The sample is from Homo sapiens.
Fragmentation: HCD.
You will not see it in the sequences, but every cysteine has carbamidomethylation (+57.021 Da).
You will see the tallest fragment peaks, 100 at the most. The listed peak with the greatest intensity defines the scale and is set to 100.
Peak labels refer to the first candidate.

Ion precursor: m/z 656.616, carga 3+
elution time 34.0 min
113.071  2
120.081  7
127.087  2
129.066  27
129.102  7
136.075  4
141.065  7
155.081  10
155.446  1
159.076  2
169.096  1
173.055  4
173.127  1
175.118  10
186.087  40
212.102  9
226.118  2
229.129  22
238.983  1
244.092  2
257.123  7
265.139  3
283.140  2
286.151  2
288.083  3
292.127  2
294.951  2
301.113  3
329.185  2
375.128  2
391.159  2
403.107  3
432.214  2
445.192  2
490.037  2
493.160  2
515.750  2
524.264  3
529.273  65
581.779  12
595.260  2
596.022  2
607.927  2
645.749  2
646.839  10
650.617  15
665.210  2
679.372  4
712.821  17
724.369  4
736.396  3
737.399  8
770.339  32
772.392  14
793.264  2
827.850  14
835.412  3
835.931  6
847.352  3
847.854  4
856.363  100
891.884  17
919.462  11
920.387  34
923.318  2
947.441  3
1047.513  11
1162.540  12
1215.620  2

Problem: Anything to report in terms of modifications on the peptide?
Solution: None to report.

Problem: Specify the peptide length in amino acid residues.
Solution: 19 residues.

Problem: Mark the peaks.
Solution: 175.118 y1 +R, 432.214 y4 +GAE, 529.273 y5 +P, 265.139 y5++, 329.185 y6++ +K, 772.392 y7 +D, 919.462 y8 +F, 1047.513 y9 +Q, 524.264 y9++, 1162.540 y10 +D, 581.779 y10++, 712.821 y12++ +DF, 770.339 y13++ +D, 827.850 y14++ +D, 856.363 y15++ +G, 891.884 y16++ +A, 920.387 y17++ +G, 129.066 b2 +GA, 186.087 b3 +G, 257.123 b4 +A, 286.151 y2-H2O, 515.750 y9-NH3++, 847.352 y15-H2O++, 847.854 y15-NH3++, 229.129 a4, 650.617 parent-H2O+++, 127.087 internal PG-CO, 155.081 internal PG, 173.055 internal GD, 226.118 internal PGA, 244.092 internal DQ, 288.083 internal GDD, 301.113 internal GAGD, 391.159 internal FDQ, 403.107 internal GDDD, 120.081 immonium F

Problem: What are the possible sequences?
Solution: GAGAGDDDFDQFDKPGAER - 99%